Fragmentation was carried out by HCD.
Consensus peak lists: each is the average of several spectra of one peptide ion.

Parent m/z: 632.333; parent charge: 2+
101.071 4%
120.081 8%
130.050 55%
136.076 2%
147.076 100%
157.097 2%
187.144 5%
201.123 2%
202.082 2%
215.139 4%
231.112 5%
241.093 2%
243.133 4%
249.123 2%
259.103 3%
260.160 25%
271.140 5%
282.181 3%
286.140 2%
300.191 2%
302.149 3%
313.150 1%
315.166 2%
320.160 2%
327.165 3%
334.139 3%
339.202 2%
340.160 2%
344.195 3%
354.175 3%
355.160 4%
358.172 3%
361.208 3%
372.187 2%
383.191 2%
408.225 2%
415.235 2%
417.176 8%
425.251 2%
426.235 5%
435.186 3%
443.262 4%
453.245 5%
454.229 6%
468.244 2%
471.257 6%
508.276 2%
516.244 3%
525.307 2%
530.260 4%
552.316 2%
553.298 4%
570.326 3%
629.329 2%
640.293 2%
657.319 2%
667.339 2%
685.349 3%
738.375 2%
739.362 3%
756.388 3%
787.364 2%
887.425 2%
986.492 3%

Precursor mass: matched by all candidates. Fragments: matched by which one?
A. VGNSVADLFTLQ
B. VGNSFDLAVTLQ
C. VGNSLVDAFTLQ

C

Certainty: 0.99
Labelled peaks:
101.071  Imm-Q
120.081  Imm-F
130.050  y1-NH3
147.076  y1
157.097  b2
187.144  internal-TL-CO
201.123  internal-SL
202.082  internal-NS
215.139  internal-TL
231.112  internal-FT-H2O
241.093  internal-GNS-H2O
243.133  y2-NH3
249.123  internal-FT
259.103  internal-GNS
260.160  y2
271.140  b3
282.181  internal-SLV-H2O
286.140  internal-VDA
300.191  internal-SLV
302.149  internal-AFT-H2O
315.166  internal-NSL
320.160  internal-AFT
334.139  internal-DAF
340.160  b4-H2O
358.172  b4
361.208  y3
372.187  internal-GNSL
435.186  internal-DAFT
443.262  a5
453.245  b5-H2O
454.229  b5-NH3
471.257  b5
508.276  y4
552.316  b6-H2O
553.298  b6-NH3
570.326  b6
667.339  b7-H2O
685.349  b7
738.375  b8-H2O
739.362  b8-NH3
756.388  b8
986.492  b10-H2O